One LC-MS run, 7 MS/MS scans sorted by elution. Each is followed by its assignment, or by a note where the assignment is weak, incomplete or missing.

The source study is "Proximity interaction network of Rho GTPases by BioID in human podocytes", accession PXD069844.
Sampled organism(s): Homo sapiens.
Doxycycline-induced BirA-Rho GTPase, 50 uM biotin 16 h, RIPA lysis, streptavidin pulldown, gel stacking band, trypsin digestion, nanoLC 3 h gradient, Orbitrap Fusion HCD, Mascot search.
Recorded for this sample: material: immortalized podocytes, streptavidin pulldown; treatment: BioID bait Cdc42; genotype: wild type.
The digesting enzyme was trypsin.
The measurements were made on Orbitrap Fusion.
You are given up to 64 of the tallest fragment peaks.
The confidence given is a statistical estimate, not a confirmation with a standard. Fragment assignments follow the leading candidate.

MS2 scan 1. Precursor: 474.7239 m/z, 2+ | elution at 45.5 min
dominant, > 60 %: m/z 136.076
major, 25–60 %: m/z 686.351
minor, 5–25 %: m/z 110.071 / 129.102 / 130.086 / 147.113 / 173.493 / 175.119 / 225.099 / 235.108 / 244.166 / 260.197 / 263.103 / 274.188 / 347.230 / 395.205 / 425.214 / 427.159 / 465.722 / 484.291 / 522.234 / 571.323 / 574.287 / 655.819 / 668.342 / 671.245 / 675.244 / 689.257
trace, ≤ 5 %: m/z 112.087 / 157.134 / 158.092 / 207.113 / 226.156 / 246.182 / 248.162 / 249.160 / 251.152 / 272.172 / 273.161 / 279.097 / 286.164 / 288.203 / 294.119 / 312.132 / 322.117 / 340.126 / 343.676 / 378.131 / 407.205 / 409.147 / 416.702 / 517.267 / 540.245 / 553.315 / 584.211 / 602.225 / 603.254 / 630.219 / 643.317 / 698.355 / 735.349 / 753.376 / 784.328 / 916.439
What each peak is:
110.071,imm. H
129.102,y(1)-H2O+
130.086,y(1)-NH3+
136.076,imm. Y
147.113,y(1)+
225.099,int. SH
235.108,a(2)+
260.197,y(2)+
263.103,b(2)+
279.097,int. YD
286.164,y(5)++
294.119,int. SHS-H2O
312.132,int. SHS
322.117,int. DSH-H2O
340.126,int. DSH
343.676,y(6)++
347.230,y(3)+
378.131,b(3)+
416.702,y(7)-NH3++
425.214,y(7)++
427.159,int. DSHS
465.722,p-H2O++
484.291,y(4)+
553.315,y(5)-H2O+
571.323,y(5)+
584.211,b(5)-H2O+
602.225,b(5)+
668.342,y(6)-H2O+
671.245,b(6)-H2O+
686.351,y(6)+
689.257,b(6)+
784.328,b(7)-H2O+
Leading candidate: [+27.9949]-AYDSHSLK, probability 0.80
Measured neutral mass: 947.433 Da

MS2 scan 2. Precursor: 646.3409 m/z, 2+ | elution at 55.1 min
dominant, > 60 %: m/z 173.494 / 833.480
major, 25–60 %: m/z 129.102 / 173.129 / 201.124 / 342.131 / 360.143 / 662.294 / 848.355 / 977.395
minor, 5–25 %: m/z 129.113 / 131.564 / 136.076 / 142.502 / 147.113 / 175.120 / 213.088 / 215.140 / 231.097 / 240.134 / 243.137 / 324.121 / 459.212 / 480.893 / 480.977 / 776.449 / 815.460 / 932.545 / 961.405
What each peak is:
129.102,y(1)-H2O+
147.113,y(1)+
213.088,b(2)-H2O+
231.097,b(2)+
342.131,b(3)-H2O+
360.143,b(3)+
459.212,b(4)+
776.449,y(7)+
815.460,y(8)-H2O+
833.480,y(8)+
932.545,y(9)+
Leading candidate: [+27.9949]-TTEVGSVSEVKK, probability 0.35
Measured neutral mass: 1290.667 Da

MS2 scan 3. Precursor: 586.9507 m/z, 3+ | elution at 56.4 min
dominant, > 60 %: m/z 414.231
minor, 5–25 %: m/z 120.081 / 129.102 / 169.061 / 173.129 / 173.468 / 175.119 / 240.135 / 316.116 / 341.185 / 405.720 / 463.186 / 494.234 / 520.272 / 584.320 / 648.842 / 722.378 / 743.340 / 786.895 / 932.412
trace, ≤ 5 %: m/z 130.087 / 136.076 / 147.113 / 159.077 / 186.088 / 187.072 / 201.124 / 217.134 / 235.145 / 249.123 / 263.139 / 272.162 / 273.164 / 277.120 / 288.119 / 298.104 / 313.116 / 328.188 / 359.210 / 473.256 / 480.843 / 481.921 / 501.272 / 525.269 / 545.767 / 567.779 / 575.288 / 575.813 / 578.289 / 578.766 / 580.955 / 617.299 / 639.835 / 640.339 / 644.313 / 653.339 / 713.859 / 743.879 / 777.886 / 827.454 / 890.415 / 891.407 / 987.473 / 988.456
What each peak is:
120.081,imm. F
159.077,a(2)+
169.061,b(2)-H2O+
175.119,y(1)+
187.072,b(2)+
249.123,int. EF-CO
277.120,int. EF
288.119,a(3)+
298.104,b(3)-H2O+
316.116,b(3)+
341.185,int. KPD
359.210,y(3)+
405.720,y(7)-NH3++
414.231,y(7)++
463.186,b(4)+
473.256,y(4)+
481.921,y(12)+++
520.272,y(9)++
575.813,y(10)-NH3++
580.955,p-H2O+++
584.320,y(10)++
639.835,y(11)-H2O++
640.339,y(11)-H2O++ M+1
648.842,y(11)++
653.339,int. PTRNPS
713.859,y(12)-NH3++
722.378,y(12)++
777.886,y(13)-H2O++
786.895,y(13)++
827.454,y(7)+
932.412,b(8)+
Leading candidate: [+27.9949]-SAEFEKPDPTRNPSR, probability 0.80; or S[+27.9949]AEFEKPDPTRNPSR, probability 0.05
Measured neutral mass: 1757.830 Da

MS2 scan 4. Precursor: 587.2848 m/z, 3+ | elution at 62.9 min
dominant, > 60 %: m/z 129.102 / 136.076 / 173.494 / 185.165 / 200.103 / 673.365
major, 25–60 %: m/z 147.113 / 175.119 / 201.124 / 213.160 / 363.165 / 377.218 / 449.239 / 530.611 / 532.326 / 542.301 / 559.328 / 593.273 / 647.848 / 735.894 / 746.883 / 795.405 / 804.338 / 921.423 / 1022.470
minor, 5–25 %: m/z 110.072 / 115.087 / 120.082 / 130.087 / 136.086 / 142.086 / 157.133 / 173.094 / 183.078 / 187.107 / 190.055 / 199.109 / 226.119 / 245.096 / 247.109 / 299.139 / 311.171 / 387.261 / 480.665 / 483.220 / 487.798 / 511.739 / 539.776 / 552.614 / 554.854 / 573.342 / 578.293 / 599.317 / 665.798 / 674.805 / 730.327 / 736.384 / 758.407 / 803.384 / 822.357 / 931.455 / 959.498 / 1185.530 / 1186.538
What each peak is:
110.072,imm. H
136.076,imm. Y
175.119,y(1)+
185.165,a(2)+
213.160,b(2)+
449.239,y(3)+
511.739,y(8)++
578.293,y(4)+
593.273,y(9)++
665.798,y(10)-H2O++
674.805,y(10)++
730.327,y(11)-NH3++
804.338,y(6)-H2O+
822.357,y(6)+
921.423,y(7)+
1022.470,y(8)+
1185.530,y(9)+
1186.538,y(9)+ M+1
Leading candidate: VLAQYYTVT[+27.9949]DEHHR, probability 0.85
Chemical formula: C78H114N22O25; Calculated mass: 1758.8325 Da; Mass error: +0.0 ppm; Matched intensity: 31%; Measured neutral mass: 1758.833 Da; Stretches of unproven order: V1-L2, A3-Q4, T9-D10

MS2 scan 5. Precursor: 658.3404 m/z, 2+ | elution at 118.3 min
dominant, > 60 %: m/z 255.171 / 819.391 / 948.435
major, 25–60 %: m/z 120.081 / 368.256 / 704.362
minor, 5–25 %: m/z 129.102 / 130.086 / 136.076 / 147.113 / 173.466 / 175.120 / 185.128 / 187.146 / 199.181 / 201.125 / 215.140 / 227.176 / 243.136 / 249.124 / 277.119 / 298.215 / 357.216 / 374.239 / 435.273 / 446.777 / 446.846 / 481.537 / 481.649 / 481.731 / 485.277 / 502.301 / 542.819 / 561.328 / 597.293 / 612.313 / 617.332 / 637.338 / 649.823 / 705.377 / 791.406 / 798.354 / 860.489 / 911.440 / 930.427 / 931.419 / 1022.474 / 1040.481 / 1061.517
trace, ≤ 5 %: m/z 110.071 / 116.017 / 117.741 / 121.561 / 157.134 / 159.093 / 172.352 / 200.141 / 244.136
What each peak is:
129.102,y(1)-H2O+
130.086,y(1)-NH3+
147.113,y(1)+
215.140,int. IE-CO
227.176,a(2)+
243.136,int. IE
255.171,b(2)+
357.216,y(3)-NH3+
368.256,b(3)+
374.239,y(3)+
485.277,y(4)-NH3+
502.301,y(4)+
617.332,y(5)+
649.823,p-NH3++
704.362,y(6)+
819.391,y(7)+
930.427,y(8)-H2O+
931.419,y(8)-NH3+
948.435,y(8)+
1061.517,y(9)+
Leading candidate: [+27.9949]-ILIEDSDQNLK, probability 0.85
Chemical formula: C56H94N14O22; Calculated mass: 1314.6667 Da; Mass error: -0.4 ppm; Matched intensity: 58%; Measured neutral mass: 1314.666 Da; Stretches of unproven order: I1-L2, N9-L10

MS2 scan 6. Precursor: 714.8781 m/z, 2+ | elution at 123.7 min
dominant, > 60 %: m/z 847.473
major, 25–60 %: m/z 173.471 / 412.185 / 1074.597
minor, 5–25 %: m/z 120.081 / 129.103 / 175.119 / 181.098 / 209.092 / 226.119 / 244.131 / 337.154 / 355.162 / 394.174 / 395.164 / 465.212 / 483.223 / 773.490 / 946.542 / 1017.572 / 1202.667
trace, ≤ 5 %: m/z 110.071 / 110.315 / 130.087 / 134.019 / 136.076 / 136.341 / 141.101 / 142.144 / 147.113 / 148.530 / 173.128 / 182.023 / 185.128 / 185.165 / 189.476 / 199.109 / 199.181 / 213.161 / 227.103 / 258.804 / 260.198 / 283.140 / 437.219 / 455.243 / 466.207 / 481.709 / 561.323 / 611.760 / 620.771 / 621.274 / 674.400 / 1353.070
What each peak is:
136.076,imm. Y
175.119,y(1)+
199.109,a(2)+
209.092,b(2)-H2O+
226.119,int. PQ
227.103,b(2)+
283.140,int. PQG
337.154,b(3)-H2O+
355.162,b(3)+
394.174,b(4)-H2O+
412.185,b(4)+
465.212,b(5)-H2O+
483.223,b(5)+
847.473,y(7)+
946.542,y(8)+
1017.572,y(9)+
1074.597,y(10)+
1202.667,y(11)+
Leading candidate: [+27.9949]-TPQGAVPAYLLDR, probability 0.85
Chemical formula: C64H101N17O20; Calculated mass: 1427.7409 Da; Mass error: +0.5 ppm; Matched intensity: 63%; Measured neutral mass: 1427.742 Da; Stretches of unproven order: T1-P2, P7-D12

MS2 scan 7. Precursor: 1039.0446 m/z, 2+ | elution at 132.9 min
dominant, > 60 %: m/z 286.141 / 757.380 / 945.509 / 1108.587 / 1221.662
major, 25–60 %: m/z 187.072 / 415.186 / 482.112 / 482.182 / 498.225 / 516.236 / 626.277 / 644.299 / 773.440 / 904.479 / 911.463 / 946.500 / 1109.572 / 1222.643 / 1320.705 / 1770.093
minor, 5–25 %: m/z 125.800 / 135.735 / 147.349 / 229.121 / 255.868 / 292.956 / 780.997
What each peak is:
187.072,int. GE
229.121,b(2)+
286.141,b(3)+
415.186,b(4)+
498.225,b(5)-H2O+
516.236,b(5)+
626.277,b(6)-H2O+
644.299,b(6)+
757.380,b(7)+
945.509,y(8)+
1108.587,y(9)+
1221.662,y(10)+
Leading candidate: [+27.9949]-SLGETQLVLYGDVEELKR, probability 0.90
Chemical formula: C91H149N23O32; Calculated mass: 2076.0739 Da; Mass error: +0.4 ppm; Matched intensity: 58%; Measured neutral mass: 2076.075 Da; Stretches of unproven order: S1-L2, G11-R18